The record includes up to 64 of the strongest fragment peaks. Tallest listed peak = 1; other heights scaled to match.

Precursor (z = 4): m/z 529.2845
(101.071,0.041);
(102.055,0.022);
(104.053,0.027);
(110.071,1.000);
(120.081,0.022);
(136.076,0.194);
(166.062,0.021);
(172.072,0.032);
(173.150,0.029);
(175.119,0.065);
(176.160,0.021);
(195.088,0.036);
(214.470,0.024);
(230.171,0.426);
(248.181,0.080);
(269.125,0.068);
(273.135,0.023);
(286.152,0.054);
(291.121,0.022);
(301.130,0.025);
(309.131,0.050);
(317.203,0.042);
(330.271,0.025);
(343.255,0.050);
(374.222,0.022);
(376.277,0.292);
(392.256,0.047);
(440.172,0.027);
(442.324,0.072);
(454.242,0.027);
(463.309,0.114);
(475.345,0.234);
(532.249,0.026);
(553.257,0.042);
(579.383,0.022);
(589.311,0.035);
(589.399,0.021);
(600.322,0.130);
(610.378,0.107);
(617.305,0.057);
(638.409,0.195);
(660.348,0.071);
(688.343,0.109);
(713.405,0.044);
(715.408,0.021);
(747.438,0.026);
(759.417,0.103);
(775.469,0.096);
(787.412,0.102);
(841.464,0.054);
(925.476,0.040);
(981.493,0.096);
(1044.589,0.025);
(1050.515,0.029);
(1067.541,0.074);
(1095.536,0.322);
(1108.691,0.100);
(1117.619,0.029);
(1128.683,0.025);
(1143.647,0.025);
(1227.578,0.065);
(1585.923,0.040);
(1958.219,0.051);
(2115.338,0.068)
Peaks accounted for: a1 = 102.055, imm. M = 104.053, imm. H = 110.071, imm. Y = 136.076, internal GN = 172.072, internal HG = 195.088, intact tag = 230.171, b2-NH3 = 269.125, internal HY-CO = 273.135, b2 = 286.152, internal HY = 301.130, internal HGN = 309.131, y1 = 376.277, internal HGNM = 440.172, b4 = 454.242, y2 = 475.345, a5 = 589.311, b5 = 617.305, y3 = 638.409, a6 = 660.348, b6 = 688.343, a7 = 759.417, y4 = 775.469, b7 = 787.412, b9 = 981.493, a10 = 1067.541, b10 = 1095.536
Candidate: ERPAYAVHGNMLHYVK[TMT6plex]
Probability: 0.99
Chemical formula: C93[13C]4H149N26[15N]O24S; Precursor mass error: -0.2 ppm; Bond coverage: 11 of 15; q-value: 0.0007; Organism: Homo sapiens; Precursor neutral mass: 2113.109 Da; Residues the ladder does not order: E1-R2, P3-A4, H8-G9, M11-L12

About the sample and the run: The sample was obtained from Homo sapiens. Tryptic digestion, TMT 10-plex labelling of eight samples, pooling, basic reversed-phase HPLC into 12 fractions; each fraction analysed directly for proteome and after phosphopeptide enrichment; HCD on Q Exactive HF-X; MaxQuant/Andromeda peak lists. Sample details: strain: iPSC line with NKX2-1 GFP and SFTPC tdTomato reporters; material: iPSC-derived alveolar epithelial type 2 cells; genotype: doxycycline-inducible KRAS G12D in AAVS1; extract: whole proteome; tmt mix: doxycycline vs vehicle. The proteins were cleaved with trypsin. The mass spectrometer used for acquisition was Q Exactive HF-X. Fragment peaks have been charge-reduced to 1+ wherever their charge could be determined.